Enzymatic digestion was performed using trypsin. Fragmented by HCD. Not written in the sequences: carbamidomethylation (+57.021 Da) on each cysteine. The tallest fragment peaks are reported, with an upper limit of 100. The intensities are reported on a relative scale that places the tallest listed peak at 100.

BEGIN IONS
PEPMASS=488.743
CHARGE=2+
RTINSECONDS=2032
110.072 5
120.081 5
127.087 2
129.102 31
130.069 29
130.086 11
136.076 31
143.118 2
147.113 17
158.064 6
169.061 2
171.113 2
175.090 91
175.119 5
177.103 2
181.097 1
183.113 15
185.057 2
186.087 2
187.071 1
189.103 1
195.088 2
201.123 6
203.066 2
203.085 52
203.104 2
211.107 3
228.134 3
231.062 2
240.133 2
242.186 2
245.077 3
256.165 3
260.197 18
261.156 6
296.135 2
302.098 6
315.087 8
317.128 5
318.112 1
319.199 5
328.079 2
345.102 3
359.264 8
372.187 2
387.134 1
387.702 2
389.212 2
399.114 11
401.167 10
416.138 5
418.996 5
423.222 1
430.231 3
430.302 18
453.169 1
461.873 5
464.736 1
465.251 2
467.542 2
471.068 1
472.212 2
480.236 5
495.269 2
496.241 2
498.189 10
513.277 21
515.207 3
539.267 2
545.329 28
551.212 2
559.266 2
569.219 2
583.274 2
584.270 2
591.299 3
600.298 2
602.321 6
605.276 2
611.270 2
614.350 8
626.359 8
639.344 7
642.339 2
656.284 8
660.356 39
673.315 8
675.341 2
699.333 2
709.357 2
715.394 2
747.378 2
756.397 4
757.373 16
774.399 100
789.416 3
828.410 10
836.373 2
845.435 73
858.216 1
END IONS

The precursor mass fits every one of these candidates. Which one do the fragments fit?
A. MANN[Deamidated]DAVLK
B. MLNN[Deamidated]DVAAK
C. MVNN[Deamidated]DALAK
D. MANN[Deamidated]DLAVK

A - MANN[Deamidated]DAVLK. Counting the matched b and y ions gives 12 for A, 3 for B, 3 for C and 10 for D.

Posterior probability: 0.99
Interpreted peaks:
  129.102 y(1)-H2O
  130.086 y(1)-NH3
  143.118 internal AV-CO
  147.113 y(1)
  171.113 internal AV
  175.090 a(2)
  186.087 internal AN
  187.071 internal DA
  203.066 internal N[Deamidated]D-CO
  203.085 b(2)
  231.062 internal N[Deamidated]D
  242.186 y(2)-H2O
  260.197 y(2)
  302.098 internal N[Deamidated]DA
  317.128 b(3)
  345.102 internal NN[Deamidated]D
  359.264 y(3)
  387.702 y(7)^2
  401.167 internal N[Deamidated]DAV
  416.138 internal ANN[Deamidated]D
  423.222 y(8)^2
  430.302 y(4)
  545.329 y(5)
  642.339 y(6)-H2O
  660.356 y(6)
  757.373 y(7)-NH3
  774.399 y(7)
  828.410 y(8)-NH3
  845.435 y(8)